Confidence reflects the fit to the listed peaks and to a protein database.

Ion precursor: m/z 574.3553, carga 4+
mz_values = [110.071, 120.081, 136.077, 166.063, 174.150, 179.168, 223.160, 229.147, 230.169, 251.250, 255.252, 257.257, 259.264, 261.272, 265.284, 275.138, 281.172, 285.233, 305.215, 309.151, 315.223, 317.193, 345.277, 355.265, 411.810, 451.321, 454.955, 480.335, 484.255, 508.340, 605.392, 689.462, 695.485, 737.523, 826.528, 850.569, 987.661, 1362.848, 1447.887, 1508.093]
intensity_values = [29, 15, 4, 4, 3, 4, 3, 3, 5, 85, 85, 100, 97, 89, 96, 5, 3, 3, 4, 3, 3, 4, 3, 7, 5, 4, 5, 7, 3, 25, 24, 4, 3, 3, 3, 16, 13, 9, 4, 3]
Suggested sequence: [TMTpro]-K[TMTpro]IHLFDIDVPGK[TMTpro] (99%)
Modified residues: a TMTpro tag on the N-terminus, a TMTpro tag on K1 and a TMTpro tag on K12
Elemental formula: C89[13C]21H179N19[15N]6O26
Precursor error: -2.6 ppm
Intensity explained: 17%
Bond coverage: 6 of 11
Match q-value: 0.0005
Source protein: Omega-amidase NIT2 (Nit2, A0A9J7GYQ6)
Location: 132-143
Neutral mass: 2293.392 Da
Peak labels: imm. H (110.071); imm. F (120.081); intact tag (305.215); y1 (451.321); b6(3+) (454.955); y2 (508.340); y3 (605.392); b1 (737.523); b3 (987.661); b6 (1362.848)

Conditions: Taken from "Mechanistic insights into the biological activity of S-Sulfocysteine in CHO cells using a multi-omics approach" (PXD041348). The sample is from Cricetulus griseus. Conditions of this sample: run type: fraction series; strain: CHO-K1 GS; material: cells; extract: tryptic peptides, high pH reversed-phase fraction; fraction: fraction 4. Digest: trypsin. Instrument of acquisition: timsTOF Pro.